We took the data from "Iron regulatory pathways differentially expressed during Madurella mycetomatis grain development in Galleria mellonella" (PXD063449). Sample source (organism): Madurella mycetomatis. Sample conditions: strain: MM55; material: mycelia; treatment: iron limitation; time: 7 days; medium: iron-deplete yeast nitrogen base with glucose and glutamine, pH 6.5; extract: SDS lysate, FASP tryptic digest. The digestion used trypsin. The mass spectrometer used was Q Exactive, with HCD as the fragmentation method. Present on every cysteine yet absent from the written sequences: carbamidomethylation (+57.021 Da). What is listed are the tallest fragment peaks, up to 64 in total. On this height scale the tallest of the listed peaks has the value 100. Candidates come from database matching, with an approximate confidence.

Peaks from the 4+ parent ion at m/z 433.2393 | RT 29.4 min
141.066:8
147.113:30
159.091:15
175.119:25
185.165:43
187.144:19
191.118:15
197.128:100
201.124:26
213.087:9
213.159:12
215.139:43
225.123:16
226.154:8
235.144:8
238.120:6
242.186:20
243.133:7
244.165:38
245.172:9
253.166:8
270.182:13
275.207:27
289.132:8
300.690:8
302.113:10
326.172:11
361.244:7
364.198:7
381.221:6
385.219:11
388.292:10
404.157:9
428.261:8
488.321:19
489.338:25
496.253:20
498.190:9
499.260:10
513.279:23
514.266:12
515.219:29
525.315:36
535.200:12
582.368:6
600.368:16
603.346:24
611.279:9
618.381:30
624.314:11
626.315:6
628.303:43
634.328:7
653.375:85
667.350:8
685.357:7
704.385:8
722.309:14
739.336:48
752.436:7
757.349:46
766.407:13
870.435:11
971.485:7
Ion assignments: 147.113 (y1) | 215.139 (a2) | 225.123 (b2-H2O) | 243.133 (b2) | 245.172 (y4++) | 275.207 (y2) | 300.690 (y5-H2O++) | 388.292 (y3) | 489.338 (y4) | 600.368 (y5-H2O) | 618.381 (y5)
Candidate: ELELRDQDIETLKK, 90%
Modifications: none
Precursor mass error: +1.3 ppm
Explained intensity: 18%
Backbone bonds with an ion: 6 of 13
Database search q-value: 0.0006
Protein: Endoplasmic reticulum transmembrane protein (MMYC01_202908, A0A175W9J1)
Measured neutral mass: 1728.928 Da